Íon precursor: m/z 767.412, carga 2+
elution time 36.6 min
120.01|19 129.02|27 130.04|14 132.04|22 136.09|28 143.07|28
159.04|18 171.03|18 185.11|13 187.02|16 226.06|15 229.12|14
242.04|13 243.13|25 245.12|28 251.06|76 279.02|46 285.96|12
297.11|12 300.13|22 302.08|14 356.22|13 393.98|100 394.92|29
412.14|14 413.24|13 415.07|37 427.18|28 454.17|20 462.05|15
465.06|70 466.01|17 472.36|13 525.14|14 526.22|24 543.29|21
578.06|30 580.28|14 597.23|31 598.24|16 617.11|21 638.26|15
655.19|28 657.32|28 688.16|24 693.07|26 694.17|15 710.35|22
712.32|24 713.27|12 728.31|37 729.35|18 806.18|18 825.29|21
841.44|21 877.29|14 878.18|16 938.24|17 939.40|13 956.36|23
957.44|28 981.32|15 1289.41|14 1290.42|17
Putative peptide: DYDALDIANKIGII [0.99]
Modifications: none
Molecular formula: C69H112N16O23
Theoretical neutral mass: 1532.8086 Da
Share of listed intensity explained: 51%
Source protein: IP17216p (RpL23a, A1A6X4)
Protein positions: 256-269
Neutral mass: 1532.809 Da
Stretches of unproven order: D1-Y2
Explained peaks: 393.98 [b3+] | 251.06 [a2+] | 465.06 [b4+] | 279.02 [b2+] | 728.31 [y7+] | 415.07 [y4+] | 578.06 [b5+] | 394.92 [b3+ 13C] | 245.12 [y2+] | 657.32 [y6+] | 136.09 [imm(Y)] | 693.07 [b6+] | 526.22 [y5-NH3+ or y10-H2O++] | 956.36 [y9+] | 132.04 [y1+] | 841.44 [y8+] | 543.29 [y5+] | 729.35 [y7+ 13C] | 806.18 [b7+] | 466.01 [b4+ 13C] | 694.17 [b6+ 13C] | 1289.41 [b12+] | 877.29 [b8+] | 302.08 [y3+]

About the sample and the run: The study's record names Drosophila melanogaster and Homo sapiens. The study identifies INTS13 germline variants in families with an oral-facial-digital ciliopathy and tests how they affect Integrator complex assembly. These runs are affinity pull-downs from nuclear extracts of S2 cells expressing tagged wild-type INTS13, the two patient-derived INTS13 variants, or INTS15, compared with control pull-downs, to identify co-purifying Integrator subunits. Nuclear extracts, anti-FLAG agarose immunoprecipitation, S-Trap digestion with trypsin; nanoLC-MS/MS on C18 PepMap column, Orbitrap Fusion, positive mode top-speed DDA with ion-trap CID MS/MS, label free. The sample: strain: S2. Proteins were proteolysed with trypsin. Mass spectrometer used: Orbitrap Fusion. Fragment masses are of low resolution, good to about 0.5 m/z.